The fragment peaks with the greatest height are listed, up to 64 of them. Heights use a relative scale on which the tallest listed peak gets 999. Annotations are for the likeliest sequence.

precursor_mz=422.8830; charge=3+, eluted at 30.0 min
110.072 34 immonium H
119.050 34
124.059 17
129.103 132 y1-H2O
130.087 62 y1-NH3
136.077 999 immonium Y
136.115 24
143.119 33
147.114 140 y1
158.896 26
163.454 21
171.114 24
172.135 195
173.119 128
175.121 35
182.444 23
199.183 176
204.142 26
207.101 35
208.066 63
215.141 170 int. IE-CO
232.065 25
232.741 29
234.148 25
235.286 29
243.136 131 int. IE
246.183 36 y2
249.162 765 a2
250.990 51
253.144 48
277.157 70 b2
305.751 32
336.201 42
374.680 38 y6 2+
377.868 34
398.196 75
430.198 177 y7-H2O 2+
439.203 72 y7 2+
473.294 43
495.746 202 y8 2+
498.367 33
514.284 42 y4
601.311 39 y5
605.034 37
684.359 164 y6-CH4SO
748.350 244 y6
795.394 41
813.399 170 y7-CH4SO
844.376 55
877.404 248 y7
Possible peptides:
  YIIEM(ox)SHMVK (99%)
Mods: oxidation on M5
Calculated mass: 1265.6148 Da
Precursor error: +9.7 ppm
Bond coverage: 7 of 9
Protein: Protein yippee-like 4 (YPEL4, Q96NS1)
Measured neutral mass: 1265.627 Da

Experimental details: Sampled organism(s): Homo sapiens. Proteins were digested with trypsin. These are HCD spectra.